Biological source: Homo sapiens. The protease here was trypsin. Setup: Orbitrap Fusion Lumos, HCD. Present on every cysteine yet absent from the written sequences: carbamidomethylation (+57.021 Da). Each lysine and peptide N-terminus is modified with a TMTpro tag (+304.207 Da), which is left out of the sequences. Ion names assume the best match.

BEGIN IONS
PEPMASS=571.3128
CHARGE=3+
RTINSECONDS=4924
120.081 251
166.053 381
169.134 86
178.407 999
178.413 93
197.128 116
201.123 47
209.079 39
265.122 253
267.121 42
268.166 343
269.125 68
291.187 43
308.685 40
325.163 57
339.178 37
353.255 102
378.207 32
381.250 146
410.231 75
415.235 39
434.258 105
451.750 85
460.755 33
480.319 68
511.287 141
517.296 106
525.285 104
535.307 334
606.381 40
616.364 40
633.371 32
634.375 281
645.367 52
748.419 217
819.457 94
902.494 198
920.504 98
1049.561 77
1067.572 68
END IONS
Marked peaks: y1 +M[Oxidation] = 166.053 | y2 +V = 265.122 | y3 +I = 378.207 | y6 +PVA = 645.367 | b1 +E = 434.258 | b2 +T = 535.307 | b3 +V = 634.375 | b4 +N = 748.419 | b5 +A = 819.457 | b6 +T = 920.504 | b7 +F = 1067.572 | y2-CH4SO = 201.123 | b2-H2O = 517.296 | b3-H2O = 616.364 | b6-H2O = 902.494 | b7-H2O = 1049.561 | a3 = 606.381 | int(PV-CO) = 169.134 | int(PV) = 197.128 | int(PVA) = 268.166 | int(PVAI) = 381.250 | int(FPVA) = 415.235 | int(PVAIV) = 480.319 | Imm-F = 120.081
Possible sequences:
  ETVNATFPVAIVM[Oxidation] (99%)
Formula: C71[13C]7H127N15[15N]2O23S | Theoretical neutral mass: 1710.9187 Da | Intensity explained: 64% | Protein match: Deoxyribose-phosphate aldolase (DERA, Q9Y315) | Taxon: Homo sapiens | Precursor neutral mass: 1710.917 Da